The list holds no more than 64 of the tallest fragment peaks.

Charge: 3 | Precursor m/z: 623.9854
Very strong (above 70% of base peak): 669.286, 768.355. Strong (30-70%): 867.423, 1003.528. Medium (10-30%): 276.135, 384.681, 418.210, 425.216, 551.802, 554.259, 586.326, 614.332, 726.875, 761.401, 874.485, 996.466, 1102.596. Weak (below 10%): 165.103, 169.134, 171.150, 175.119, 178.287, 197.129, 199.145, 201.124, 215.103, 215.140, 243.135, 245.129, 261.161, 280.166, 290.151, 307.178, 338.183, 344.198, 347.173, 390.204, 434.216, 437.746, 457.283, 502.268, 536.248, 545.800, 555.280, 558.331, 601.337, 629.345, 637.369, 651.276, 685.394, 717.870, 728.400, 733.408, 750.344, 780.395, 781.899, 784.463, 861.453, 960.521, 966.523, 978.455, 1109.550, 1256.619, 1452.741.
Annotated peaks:
- y1 +R, 175.119
- y2 +Y, 338.183
- y3 +S, 425.216
- y4 +E, 554.259
- y5 +D, 669.286
- y6 +V, 768.355
- y6 2+, 384.681
- y7 +V, 867.423
- y7 2+, 434.216
- y8 +E, 996.466
- y9 +L, 1109.550
- y9 2+, 555.280
- y10 +F, 1256.619
- y12 +PV, 1452.741
- y12 2+, 726.875
- b3 +AAF, 290.151
- b4 +Q, 418.210
- b6 +PV, 614.332
- b7 +F, 761.401
- b8 +L, 874.485
- b9 +E, 1003.528
- b10 +V, 1102.596
- y4-H2O, 536.248
- y5-H2O, 651.276
- y6-H2O, 750.344
- y8-H2O, 978.455
- y12-H2O 2+, 717.870
- y13-H2O 2+, 781.899
- a7, 733.408
- internal PV-CO, 169.134
- internal VV-CO, 171.150
- internal PV, 197.129
- internal VV, 199.145
- internal VD, 215.103
- internal LE-CO, 215.140
- internal LE, 243.135
- internal FL, 261.161
- internal FQ, 276.135
- internal PVF, 344.198
- internal AFQ, 347.173
- internal FLE, 390.204
- internal PVFL, 457.283
- internal PVFLE, 586.326
- internal PVFLEV, 685.394
Hits:
1) AAFQPVFLEVVDESYR (99%)
Modified residues: none
Calculated monoisotopic mass: 1868.9309 Da
Precursor mass error: +1.9 ppm
Explained intensity: 87%
Cleavages seen: 12 of 15
From protein: DNA-binding transcriptional regulator BolA (bolA, P0ABE2)
Protein positions: 13-28
Species: Escherichia coli
Measured neutral mass: 1868.934 Da
Order not shown by the fragments: A1-F3, P5-V6

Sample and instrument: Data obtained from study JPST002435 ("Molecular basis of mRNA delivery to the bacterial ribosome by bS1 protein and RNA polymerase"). Sample from Escherichia coli. Sample conditions: fraction: peptide SEC fraction 9. Protease for the digest: trypsin. Instrument and fragmentation method: Orbitrap Fusion Lumos, HCD.